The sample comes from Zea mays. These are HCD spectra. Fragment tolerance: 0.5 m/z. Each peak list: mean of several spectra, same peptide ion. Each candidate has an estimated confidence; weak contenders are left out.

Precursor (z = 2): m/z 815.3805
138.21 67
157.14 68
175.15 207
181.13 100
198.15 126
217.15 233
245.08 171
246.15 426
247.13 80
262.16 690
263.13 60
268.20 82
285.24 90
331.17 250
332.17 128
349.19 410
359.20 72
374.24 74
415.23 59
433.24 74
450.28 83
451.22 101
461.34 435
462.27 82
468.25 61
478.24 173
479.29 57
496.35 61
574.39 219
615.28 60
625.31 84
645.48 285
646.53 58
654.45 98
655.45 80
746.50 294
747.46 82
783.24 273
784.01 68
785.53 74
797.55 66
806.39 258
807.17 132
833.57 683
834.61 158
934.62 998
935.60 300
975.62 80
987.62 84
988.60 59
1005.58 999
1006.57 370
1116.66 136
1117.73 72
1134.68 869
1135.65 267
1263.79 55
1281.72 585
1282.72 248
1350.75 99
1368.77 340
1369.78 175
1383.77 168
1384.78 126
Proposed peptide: M(ox)NSFEATSTAISQAR
Conf.: near certain, 99%
Matched intensity: 81%; Stretches of unproven order: M1-N2
Peaks accounted for:
- 157.14: y_1-H2O
- 175.15: y_1
- 245.08: b_2-NH3
- 246.15: y_2
- 262.16: b_2
- 331.17: b_3-H2O
- 349.19: b_3
- 374.24: y_3
- 461.34: y_4
- 462.27: y_4 M+1
- 468.25: a_4
- 478.24: b_4-H2O
- 496.35: b_4
- 574.39: y_5
- 625.31: b_5
- 645.48: y_6
- 646.53: y_6 M+1
- 746.50: y_7
- 747.46: y_7 M+1
- 797.55: b_7
- 806.39: precursor-H2O++
- 833.57: y_8
- 834.61: y_8 M+1
- 934.62: y_9
- 935.60: y_9 M+1
- 987.62: y_10-H2O
- 1005.58: y_10
- 1006.57: y_10 M+1
- 1116.66: y_11-H2O
- 1117.73: y_11-H2O M+1
- 1134.68: y_11
- 1135.65: y_11 M+1
- 1263.79: y_12-H2O
- 1281.72: y_12
- 1282.72: y_12 M+1
- 1350.75: y_13-H2O
- 1368.77: y_13
- 1369.78: y_13 M+1